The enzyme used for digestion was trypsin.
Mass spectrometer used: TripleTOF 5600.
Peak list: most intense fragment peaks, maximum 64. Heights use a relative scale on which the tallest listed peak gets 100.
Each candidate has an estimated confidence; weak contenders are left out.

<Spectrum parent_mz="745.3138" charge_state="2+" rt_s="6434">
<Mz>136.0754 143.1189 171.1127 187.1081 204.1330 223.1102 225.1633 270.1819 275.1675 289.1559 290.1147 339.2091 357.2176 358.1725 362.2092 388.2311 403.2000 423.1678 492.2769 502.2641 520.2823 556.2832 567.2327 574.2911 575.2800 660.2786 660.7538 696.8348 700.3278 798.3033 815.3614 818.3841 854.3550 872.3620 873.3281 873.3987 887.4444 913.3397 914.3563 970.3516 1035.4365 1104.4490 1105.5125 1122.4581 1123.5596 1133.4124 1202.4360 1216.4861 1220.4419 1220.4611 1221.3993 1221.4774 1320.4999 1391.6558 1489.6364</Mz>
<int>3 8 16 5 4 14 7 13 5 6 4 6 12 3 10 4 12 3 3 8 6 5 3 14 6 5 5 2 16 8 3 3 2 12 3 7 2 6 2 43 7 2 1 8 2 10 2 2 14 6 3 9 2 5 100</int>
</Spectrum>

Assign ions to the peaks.
ion	m/z
y2+ +GK	204.1330
y3+ +A	275.1675
y4+ +S	362.2092
y6+ +PD	574.2911
y8+ +GS[+79.9663]	798.3033
y9+ +D	913.3397
y10+ +G	970.3516
y11+ +Y	1133.4124
y12+ +S	1220.4419
b2+ +GL	171.1127
b3+ +V	270.1819
b4+ +S	357.2176
b5+ +Y	520.2823
y2-NH3+	187.1081
y6-H2O+	556.2832
y8-H3PO4+	700.3278
y9-H3PO4+	815.3614
y10-H3PO4+	872.3620
y11-H3PO4+	1035.4365
y12-H3PO4+	1122.4581
y12-H2O+	1202.4360
b4-H2O+	339.2091
b5-H2O+	502.2641
b9-H3PO4+	818.3841
a2+	143.1189
Imm-Y	136.0754

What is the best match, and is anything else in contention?
1. GLVSYGDGS[+79.9663]PDSAGK (confidence 99%)